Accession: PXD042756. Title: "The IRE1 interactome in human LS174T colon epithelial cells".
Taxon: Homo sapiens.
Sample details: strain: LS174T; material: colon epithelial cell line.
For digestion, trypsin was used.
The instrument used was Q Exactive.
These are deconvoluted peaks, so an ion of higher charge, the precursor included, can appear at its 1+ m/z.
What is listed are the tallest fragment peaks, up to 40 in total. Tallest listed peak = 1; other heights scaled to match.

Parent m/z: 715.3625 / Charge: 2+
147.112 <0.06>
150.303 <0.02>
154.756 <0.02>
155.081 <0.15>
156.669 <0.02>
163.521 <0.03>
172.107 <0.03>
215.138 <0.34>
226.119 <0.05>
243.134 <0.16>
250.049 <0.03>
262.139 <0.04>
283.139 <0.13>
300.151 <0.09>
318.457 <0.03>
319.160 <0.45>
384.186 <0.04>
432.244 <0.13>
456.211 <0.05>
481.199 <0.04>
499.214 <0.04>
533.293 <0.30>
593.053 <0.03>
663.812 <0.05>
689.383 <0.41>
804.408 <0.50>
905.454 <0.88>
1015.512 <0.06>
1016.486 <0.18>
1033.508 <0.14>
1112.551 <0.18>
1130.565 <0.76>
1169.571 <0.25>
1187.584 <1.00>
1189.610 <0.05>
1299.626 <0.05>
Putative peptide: LEGPQTDGVTIGDK
Estimated probability: 0.99
Mods: none
Molecular formula: C60H100N16O24
Precursor mass error: +0.6 ppm
Intensity explained: 92%
Cleavages seen: 11 of 13
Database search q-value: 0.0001
Protein: Serine/threonine-protein kinase/endoribonuclease IRE1 (ERN1, O75460)
Location: 316-329
Protein's organism: Homo sapiens
Stretches of unproven order: L1-E2, G8-V9
Annotated peaks:
147.112 <0.06> y(1)
150.303 <0.02> ?
154.756 <0.02> ?
155.081 <0.15> internal-GP
156.669 <0.02> ?
163.521 <0.03> ?
172.107 <0.03> ?
215.138 <0.34> a(2)
226.119 <0.05> internal-PQ
243.134 <0.16> b(2)
250.049 <0.03> ?
262.139 <0.04> y(2)
283.139 <0.13> internal-GPQ
300.151 <0.09> ?
318.457 <0.03> ?
319.160 <0.45> y(3)
384.186 <0.04> internal-GPQT
432.244 <0.13> y(4)
456.211 <0.05> ?
481.199 <0.04> ?
499.214 <0.04> internal-PQTDG
533.293 <0.30> y(5)
593.053 <0.03> ?
663.812 <0.05> ?
689.383 <0.41> y(7)
804.408 <0.50> y(8)
905.454 <0.88> y(9)
1015.512 <0.06> y(10)-H2O
1016.486 <0.18> y(10)-NH3
1033.508 <0.14> y(10)
1112.551 <0.18> y(11)-H2O
1130.565 <0.76> y(11)
1169.571 <0.25> y(12)-H2O
1187.584 <1.00> y(12)
1189.610 <0.05> ?
1299.626 <0.05> ?